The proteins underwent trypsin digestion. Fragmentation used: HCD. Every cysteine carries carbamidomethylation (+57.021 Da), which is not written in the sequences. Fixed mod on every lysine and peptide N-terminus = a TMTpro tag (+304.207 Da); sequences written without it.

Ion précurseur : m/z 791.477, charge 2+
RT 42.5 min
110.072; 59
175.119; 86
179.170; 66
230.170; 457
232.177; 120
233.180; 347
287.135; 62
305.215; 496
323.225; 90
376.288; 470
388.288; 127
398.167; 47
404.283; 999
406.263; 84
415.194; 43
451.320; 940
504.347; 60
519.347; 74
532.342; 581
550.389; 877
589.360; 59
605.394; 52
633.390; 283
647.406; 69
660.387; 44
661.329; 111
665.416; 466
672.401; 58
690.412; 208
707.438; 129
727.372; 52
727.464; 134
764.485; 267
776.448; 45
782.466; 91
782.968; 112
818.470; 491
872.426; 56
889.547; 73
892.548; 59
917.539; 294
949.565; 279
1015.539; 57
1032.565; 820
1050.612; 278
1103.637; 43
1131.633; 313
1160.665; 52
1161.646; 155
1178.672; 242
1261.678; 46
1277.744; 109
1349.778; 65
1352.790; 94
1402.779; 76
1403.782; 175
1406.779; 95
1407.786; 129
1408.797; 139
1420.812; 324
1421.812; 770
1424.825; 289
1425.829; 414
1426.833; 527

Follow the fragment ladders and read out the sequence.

Neutral precursor mass: 1580.939 Da, from m/z 791.477 at charge 2+.

y ladder from the C-terminus, baseline water + proton = 19.018:
y1 451.320: +432.302 = K(+304.21)
y2 550.389: +99.069 = V
y3 665.416: +115.027 = D
y4 764.485: +99.069 = V
y5 892.548: +128.063 = Q
y6 949.565: +57.017 = G
y7 1050.612: +101.047 = T
y8 1178.672: +128.060 = Q
Difference between MH+ and the last y ion: 403.27 = V with the terminal +304.21

b ladder (N-terminus first), start = proton (1.007):
b1 404.283: +403.276 = V with the terminal +304.21
b2 532.342: +128.059 = Q
b3 633.390: +101.048 = T
b4 690.412: +57.022 = G
b5 818.470: +128.058 = Q
b6 917.539: +99.069 = V
b7 1032.565: +115.026 = D
b8 1131.633: +99.068 = V
From the last b ion up to MH+ less water: 432.30 = K(+304.21)

We match the spectrum to VQTGQVDVK, calculated mass 1580.938 Da.

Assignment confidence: 0.99
Explained peaks:
287.135 internal QTG
305.215 cleaved tag
376.288 a1
404.283 b1
415.194 internal QTGQ
451.320 y1
504.347 a2
532.342 b2
550.389 y2
605.394 a3
633.390 b3
647.406 y3-H2O
665.416 y3
672.401 b4-H2O
690.412 b4
764.485 y4
782.466 p-H2O 2+
782.968 p-NH3 2+
818.470 b5
889.547 a6
892.548 y5
917.539 b6
949.565 y6
1015.539 b7-NH3
1032.565 b7
1050.612 y7
1103.637 a8
1131.633 b8
1160.665 y8-H2O
1161.646 y8-NH3
1178.672 y8